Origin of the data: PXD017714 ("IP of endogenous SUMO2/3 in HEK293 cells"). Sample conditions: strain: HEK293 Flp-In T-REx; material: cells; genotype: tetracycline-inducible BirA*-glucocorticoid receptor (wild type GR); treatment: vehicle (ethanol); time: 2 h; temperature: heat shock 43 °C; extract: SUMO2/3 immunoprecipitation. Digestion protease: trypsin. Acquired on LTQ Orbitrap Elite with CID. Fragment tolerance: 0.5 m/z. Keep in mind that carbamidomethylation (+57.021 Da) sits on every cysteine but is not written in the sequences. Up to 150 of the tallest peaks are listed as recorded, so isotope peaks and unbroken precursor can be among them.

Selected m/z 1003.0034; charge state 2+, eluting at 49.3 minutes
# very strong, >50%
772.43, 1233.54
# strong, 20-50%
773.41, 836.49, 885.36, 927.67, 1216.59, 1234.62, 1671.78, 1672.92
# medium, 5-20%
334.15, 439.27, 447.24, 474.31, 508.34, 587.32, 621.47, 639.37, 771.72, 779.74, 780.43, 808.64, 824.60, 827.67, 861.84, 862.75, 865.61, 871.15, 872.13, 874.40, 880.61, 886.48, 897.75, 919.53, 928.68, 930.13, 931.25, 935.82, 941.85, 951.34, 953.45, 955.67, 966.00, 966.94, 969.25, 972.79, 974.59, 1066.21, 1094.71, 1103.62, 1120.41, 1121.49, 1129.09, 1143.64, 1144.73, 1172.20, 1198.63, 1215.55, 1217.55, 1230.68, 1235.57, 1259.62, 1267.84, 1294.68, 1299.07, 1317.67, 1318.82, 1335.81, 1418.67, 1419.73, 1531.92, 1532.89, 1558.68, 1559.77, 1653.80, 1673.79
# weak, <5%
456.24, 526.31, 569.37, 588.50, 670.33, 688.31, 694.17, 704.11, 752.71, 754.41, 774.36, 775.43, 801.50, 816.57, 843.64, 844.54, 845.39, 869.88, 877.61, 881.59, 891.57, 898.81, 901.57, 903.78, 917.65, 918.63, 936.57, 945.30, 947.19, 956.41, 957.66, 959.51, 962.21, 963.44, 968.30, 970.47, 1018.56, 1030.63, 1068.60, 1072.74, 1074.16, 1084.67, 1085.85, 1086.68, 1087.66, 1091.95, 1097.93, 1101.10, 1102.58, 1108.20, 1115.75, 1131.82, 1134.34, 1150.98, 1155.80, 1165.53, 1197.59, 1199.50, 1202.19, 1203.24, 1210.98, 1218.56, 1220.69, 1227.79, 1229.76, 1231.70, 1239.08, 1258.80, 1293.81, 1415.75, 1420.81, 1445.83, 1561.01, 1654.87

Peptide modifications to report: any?
No, none to report.

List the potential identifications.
{"SETGVITSSGSNIPDIISLD": "99%"}

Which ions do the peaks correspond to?
1233.54,b13
772.43,y7
1234.62,b13 13C
1671.78,b17
773.41,y7 13C
1672.92,b17 13C
1216.59,b13-NH3
885.36,y8
1215.55,b13-H2O
1143.64,y11
1418.67,y14
1558.68,b16
1120.41,b12
1419.73,y14 13C
886.48,y8 13C
1217.55,b13-NH3 13C
1317.67,y13
1531.92,y15
587.32,b6
1121.49,b12 13C
1559.77,b16 13C
1318.82,y13 13C
447.24,y4
474.31,b5
334.15,y3
1144.73,y11 13C
919.53,b10
1532.89,y15 13C
1653.80,b17-H2O
688.31,b7
1068.60,y10-H2O
670.33,b7-H2O
775.43,b8
456.24,b5-H2O

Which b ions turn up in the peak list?
b5, b6, b7, b8, b10, b12, b13, b16 and b17.

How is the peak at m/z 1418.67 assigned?
For m/z 1418.67, the assignment is y14: the last 14 residues (TSSGSNIPDIISLD), charge 1+.

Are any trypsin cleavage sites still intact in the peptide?
No, none.